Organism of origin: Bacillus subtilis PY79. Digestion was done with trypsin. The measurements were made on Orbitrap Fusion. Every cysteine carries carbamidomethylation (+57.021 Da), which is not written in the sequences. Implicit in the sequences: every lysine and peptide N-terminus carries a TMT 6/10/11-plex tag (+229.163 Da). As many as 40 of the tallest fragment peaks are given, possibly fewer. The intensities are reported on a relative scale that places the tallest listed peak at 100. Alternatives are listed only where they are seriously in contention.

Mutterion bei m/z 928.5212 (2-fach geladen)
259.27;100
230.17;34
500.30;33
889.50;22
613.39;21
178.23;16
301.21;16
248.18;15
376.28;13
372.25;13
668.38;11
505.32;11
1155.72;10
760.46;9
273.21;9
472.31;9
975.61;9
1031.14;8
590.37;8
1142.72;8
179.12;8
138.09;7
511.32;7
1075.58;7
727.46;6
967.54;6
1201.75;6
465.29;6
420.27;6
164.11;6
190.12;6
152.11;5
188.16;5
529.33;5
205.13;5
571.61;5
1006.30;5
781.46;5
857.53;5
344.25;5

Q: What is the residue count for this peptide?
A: 11 residues in total.

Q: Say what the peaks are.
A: 376.28 = y1 +K | 505.32 = y2 +E | 668.38 = y3 +Y | 781.46 = y4 +L | 967.54 = y5 +W | 301.21 = b1 +A | 372.25 = b2 +A | 500.30 = b3 +Q | 613.39 = b4 +I | 760.46 = b5 +F | 889.50 = b6 +E | 1075.58 = b7 +W | 273.21 = a1 | 344.25 = a2 | 472.31 = a3 | 230.17 = tag ion

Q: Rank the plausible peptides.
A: AAQIFEWLYEK
Probability: 0.99

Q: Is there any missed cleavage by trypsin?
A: No, none.

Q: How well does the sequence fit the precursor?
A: The error is -0.4 ppm relative to the theoretical m/z of 928.5216.